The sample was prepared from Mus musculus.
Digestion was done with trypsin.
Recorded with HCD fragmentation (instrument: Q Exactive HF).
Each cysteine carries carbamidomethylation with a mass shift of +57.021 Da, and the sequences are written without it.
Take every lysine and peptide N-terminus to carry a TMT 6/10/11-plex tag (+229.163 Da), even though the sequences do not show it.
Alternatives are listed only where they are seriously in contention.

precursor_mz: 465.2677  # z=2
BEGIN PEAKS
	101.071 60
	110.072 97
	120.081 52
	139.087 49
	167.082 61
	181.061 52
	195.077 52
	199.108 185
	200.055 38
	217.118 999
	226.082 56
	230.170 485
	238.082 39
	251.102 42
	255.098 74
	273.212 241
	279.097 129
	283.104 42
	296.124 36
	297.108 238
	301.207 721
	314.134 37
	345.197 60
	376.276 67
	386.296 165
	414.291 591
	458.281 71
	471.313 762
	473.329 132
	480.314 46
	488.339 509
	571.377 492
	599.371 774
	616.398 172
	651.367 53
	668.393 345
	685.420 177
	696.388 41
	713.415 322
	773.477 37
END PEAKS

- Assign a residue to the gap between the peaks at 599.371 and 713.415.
  The spacing comes out at 114.044. That corresponds to asparagine (N), residue mass 114.043.

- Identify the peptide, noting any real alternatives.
  ALGQNPT, probable, 95%

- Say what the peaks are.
  y2+ 217.118
b4+ 599.371
b3+ 471.313
b1+ 301.207
b2+ 414.291
a4+ 571.377
intact tag 230.170
b5+ 713.415
a1+ 273.212
y2-H2O+ 199.108
a5+ 685.420
a2+ 386.296
Q immonium 101.071
b5-NH3+ 696.388
y3-NH3+ 314.134

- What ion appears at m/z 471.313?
  It is b3+ at m/z 471.313: the first 3 residues (ALG), charge 1+.